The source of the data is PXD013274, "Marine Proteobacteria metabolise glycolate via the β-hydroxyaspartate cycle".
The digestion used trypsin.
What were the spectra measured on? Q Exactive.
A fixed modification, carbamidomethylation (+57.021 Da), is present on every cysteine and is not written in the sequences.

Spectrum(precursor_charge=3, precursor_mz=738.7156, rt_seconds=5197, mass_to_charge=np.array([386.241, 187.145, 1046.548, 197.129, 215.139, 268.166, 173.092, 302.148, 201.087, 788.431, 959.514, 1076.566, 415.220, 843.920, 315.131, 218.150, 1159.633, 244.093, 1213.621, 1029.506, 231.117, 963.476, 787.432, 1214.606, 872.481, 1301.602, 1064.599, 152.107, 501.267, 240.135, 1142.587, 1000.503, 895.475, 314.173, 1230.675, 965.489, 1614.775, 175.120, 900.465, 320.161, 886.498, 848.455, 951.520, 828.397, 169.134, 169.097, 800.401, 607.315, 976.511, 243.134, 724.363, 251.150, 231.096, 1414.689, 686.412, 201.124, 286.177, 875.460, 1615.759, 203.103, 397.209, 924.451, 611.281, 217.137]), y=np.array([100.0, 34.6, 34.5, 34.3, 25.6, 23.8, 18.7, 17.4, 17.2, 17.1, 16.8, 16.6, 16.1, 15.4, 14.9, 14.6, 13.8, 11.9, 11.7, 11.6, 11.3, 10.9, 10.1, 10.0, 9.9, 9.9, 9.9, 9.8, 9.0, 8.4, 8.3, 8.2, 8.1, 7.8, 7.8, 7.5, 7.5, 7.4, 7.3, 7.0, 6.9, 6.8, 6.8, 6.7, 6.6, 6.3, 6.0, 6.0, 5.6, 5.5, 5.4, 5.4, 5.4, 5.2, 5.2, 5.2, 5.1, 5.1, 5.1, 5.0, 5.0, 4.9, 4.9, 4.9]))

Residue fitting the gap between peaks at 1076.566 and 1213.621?
Taking the difference yields 137.055, in agreement with histidine (H), residue mass 137.059.

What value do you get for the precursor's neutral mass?
Subtract 1.00728 from the m/z and multiply the result by 3: 2213.125 Da.

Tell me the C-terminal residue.
Lysine, written K.

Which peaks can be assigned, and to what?
218.150 -> y2 +AK, 386.241 -> y4 +PA, 501.267 -> y5 +D, 848.455 -> y8 +YAI, 963.476 -> y9 +D, 1076.566 -> y10 +L, 1213.621 -> y11 +H, 607.315 -> y11^2, 800.401 -> y15^2, 843.920 -> y16^2 +S, 900.465 -> y17^2 +L, 1000.503 -> y19^2 +AE, 215.139 -> b2 +LT, 286.177 -> b3 +A, 415.220 -> b4 +E, 201.124 -> y2-NH3, 197.129 -> b2-H2O, 268.166 -> b3-H2O, 397.209 -> b4-H2O, 187.145 -> a2, 169.097 -> PA internal, 173.092 -> TA internal, 201.087 -> AE internal, 240.135 -> PAA internal, 243.134 -> EL internal, 251.150 -> LH internal, 314.173 -> AEL internal

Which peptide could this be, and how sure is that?
LTAELSSADLHLDYAIDPAAK [99%]

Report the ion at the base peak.
The m/z 386.241 peak is y4, meaning the last 4 residues (PAAK), charge 1+.

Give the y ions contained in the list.
y2, y4, y5, y8, y9, y10, y11, y15, y16, y17 and y19.